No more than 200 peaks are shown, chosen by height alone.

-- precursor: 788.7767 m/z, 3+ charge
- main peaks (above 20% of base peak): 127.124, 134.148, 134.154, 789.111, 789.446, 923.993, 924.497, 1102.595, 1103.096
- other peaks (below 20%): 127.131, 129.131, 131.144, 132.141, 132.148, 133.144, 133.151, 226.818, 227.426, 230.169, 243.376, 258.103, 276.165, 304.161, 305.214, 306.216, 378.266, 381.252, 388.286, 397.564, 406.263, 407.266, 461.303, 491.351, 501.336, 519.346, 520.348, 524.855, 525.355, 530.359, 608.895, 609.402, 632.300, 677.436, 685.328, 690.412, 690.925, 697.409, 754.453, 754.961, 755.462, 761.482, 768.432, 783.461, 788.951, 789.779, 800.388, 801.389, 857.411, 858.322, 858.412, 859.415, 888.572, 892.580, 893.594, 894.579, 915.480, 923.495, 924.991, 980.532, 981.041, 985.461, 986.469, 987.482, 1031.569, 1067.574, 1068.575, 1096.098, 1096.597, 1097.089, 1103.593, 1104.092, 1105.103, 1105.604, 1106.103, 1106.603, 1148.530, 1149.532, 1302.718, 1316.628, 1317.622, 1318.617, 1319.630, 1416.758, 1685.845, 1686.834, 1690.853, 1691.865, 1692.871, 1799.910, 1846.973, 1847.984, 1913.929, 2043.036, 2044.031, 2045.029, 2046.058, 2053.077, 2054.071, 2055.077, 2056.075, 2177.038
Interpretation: [TMTpro]-TIPK[TMTpro]PAYQGPAGAAEER 99%
Mods: a TMTpro tag on the N-terminus and a TMTpro tag on K4
Elemental formula: C93[13C]14H172N24[15N]4O31
Cleavages seen: 9 of 16
From protein: Dihydrolipoamide acetyltransferase component of pyruvate dehydrogenase complex (pdhC, Q6MPR6)
Location: 298-314
Termini: one end was not made by the enzyme
Residues the ladder does not order: P3-K4, P5-A6, P10-A11, G12-E15, E16-R17
Labelled peaks: 304.161: y2, 632.300: y6, 800.388: y8, 857.411: y9, 985.461: y10, 1148.530: y11, 1316.628: y13, 923.495: y15++, 406.263: b1, 519.346: b2, 524.855: b4++, 608.895: b6++, 754.453: b8++, 685.328: y7-H2O, 501.336: b2-H2O, 378.266: a1, 491.351: a2, 305.214: cleaved tag, 127.124: tag reporter, 127.131: tag reporter, 129.131: tag reporter, 131.144: tag reporter, 132.141: tag reporter, 132.148: tag reporter, 133.144: tag reporter, 133.151: tag reporter, 134.148: tag reporter, 134.154: tag reporter, 407.266: b1 isotope, 520.348: b2 isotope, 525.355: b4++ isotope, 609.402: b6++ isotope, 754.961: b8++ isotope, 755.462: b8++ 2nd isotope, 801.389: y8 isotope, 858.412: y9 isotope, 859.415: y9 2nd isotope, 1149.532: y11 isotope, 1317.622: y13 isotope, 1318.617: y13 2nd isotope, 1319.630: y13 3rd isotope

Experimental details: Enzyme: trypsin. Spectra from Orbitrap Fusion Lumos.